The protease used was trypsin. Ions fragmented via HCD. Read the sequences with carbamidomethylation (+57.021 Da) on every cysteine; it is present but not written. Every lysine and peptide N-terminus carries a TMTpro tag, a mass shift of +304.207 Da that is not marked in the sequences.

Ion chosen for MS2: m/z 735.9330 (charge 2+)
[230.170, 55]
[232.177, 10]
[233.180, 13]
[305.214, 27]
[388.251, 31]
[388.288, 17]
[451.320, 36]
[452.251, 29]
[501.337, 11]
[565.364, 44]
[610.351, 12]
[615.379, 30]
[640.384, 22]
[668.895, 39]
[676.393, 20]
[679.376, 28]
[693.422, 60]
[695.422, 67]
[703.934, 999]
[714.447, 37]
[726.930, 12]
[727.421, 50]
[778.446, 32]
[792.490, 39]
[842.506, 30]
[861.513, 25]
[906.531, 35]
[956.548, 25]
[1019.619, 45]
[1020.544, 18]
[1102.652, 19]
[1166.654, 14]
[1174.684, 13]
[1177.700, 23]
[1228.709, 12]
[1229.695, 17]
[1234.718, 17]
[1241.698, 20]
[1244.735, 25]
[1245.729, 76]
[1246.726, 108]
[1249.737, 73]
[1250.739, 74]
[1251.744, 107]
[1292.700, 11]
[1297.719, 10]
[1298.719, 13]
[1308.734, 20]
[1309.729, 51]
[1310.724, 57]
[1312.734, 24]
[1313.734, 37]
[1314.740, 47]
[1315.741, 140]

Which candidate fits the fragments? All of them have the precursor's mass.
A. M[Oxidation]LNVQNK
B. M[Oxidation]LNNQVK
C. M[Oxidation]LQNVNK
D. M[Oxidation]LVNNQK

Select A (M[Oxidation]LNVQNK). Matching b and y ions: 10 for A, 7 for B, 6 for C and 7 for D.

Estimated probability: 0.99
Peak assignments: parent-CH4SO 2+ at 703.93 | y3 at 693.42 | parent-NH3 2+ at 727.42 | y6 at 1019.62 | y2 at 565.36 | y4 at 792.49 | b4-CH4SO at 714.45 | y1 at 451.32 | y5 at 906.53 | b4 at 778.45 | b3-CH4SO at 615.38 | b5-CH4SO at 842.51 | b1 at 452.25 | b3 at 679.38 | tag ion at 305.21 | b6-CH4SO at 956.55 | y3-NH3 at 676.39 | b6 at 1020.54 | parent-H2O 2+ at 726.93 | b2-CH4SO at 501.34